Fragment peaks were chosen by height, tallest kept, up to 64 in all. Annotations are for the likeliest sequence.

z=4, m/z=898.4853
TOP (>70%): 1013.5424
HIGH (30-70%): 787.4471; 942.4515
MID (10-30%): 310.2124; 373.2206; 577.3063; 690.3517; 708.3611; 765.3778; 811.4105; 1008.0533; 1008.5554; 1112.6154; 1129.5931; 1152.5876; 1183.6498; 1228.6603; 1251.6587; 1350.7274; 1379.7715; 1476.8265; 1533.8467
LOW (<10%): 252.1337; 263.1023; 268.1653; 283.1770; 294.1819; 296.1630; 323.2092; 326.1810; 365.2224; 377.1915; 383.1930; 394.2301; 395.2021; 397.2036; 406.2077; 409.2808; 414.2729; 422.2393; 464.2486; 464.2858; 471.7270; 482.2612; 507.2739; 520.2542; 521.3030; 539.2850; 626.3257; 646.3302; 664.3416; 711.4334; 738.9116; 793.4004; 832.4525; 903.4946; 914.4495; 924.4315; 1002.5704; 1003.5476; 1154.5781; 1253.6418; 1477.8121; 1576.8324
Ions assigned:
373.2206 → y3 +PTR
577.3063 → y5 +GF
787.4471 → y7 +PI
394.2301 → y7^2+
1013.5424 → y9 +PE
507.2739 → y9^2+
1112.6154 → y10 +V
1183.6498 → y11 +A
1379.7715 → y13 +PV
1476.8265 → y14 +P
738.9116 → y14^2+
1533.8467 → y15 +G
1008.0533 → y20^2+
395.2021 → b4
664.3416 → b7 +PAT
811.4105 → b8 +F
406.2077 → b8^2+
942.4515 → b9 +M
471.7270 → b9^2+
520.2542 → b10^2+ +P
1152.5876 → b11 +I
1251.6587 → b12 +V
626.3257 → b12^2+
1350.7274 → b13 +V
1576.8324 → b15 +PE
252.1337 → y4-NH3^2+
377.1915 → b4-H2O
646.3302 → b7-H2O
793.4004 → b8-H2O
397.2036 → b8-H2O^2+
924.4315 → b9-H2O
268.1653 → internal VPA
294.1819 → internal PPV
296.1630 → internal PPT
310.2124 → internal PIV
383.1930 → internal PPTS
409.2808 → internal PIVV
464.2858 → internal PPVAV
482.2612 → internal PPTSV
539.2850 → internal PPTSVG
1008.5554 → y20^2+ isotope
Match: HASVPATFMPIVVPEPPTSVGPPVAVPEPIGFPTR
Certainty: 99%
Also possible: none close
Modifications: none; Formula: C168H260N40O45S; Precursor error: +3.2 ppm; Bond coverage: 18 of 34; Organism: Homo sapiens

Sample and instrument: Source species: Homo sapiens. Sample details: material: cell line; strain: CAOV3. Proteins were cut into peptides with trypsin. Dissociation method: HCD.